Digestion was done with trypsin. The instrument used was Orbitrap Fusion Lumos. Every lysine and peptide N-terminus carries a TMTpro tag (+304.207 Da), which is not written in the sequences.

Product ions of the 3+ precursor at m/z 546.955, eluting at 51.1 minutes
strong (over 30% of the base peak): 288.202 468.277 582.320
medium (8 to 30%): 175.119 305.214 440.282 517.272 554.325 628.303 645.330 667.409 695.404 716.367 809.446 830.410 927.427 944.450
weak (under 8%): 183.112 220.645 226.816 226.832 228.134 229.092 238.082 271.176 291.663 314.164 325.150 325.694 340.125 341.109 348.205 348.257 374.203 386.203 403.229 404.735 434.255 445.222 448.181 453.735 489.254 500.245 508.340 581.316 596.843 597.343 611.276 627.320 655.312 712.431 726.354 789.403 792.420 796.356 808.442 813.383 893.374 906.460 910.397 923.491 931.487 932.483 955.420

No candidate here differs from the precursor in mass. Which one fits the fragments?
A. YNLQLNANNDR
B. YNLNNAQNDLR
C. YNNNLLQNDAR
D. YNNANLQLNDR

B. Tally of matched b and y ions: 5 for A, 13 for B, 5 for C and 5 for D.

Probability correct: 99%
Matched peaks: 175.119: y1 | 228.134: int. NL | 229.092: int. NN | 271.176: y2-NH3 | 288.202: y2 | 305.214: cleaved tag | 314.164: y5-H2O²⁺ | 386.203: y3-NH3 | 403.229: y3 | 440.282: a1 | 468.277: b1 | 500.245: y4-NH3 | 517.272: y4 | 554.325: a2 | 582.320: b2 | 627.320: y5-H2O | 628.303: y5-NH3 | 645.330: y5 | 667.409: a3 | 695.404: b3 | 716.367: y6 | 792.420: b4-NH3 | 809.446: b4 | 813.383: y7-NH3 | 830.410: y7 | 906.460: b5-NH3 | 923.491: b5 | 927.427: y8-NH3 | 944.450: y8